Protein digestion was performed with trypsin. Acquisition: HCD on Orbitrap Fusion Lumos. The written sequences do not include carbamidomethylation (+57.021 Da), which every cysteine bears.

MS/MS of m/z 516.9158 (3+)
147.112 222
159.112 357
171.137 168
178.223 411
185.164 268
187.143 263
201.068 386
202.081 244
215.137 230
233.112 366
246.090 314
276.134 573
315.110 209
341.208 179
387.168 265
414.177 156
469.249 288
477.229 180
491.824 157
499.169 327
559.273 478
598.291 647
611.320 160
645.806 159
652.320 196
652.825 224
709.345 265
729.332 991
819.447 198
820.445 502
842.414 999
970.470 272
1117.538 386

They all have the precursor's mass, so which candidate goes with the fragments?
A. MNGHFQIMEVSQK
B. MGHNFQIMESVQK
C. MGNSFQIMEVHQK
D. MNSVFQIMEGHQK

Answer D: MNSVFQIMEGHQK. Count the b and y ions that match: 4 for A, 2 for B, 2 for C and 11 for D.

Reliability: 99%
Interpreted peaks: y1 147.11, internal NS 202.08, b2 246.09, internal FQ 276.13, b3-H2O 315.11, b4-H2O 414.18, y4 469.25, y8-NH3^2 477.23, y9^2 559.27, y5 598.29, y11^2 652.32, y11^2 isotope 652.83, y12^2 709.35, y6 729.33, y7 842.41, y8 970.47, y9 1117.54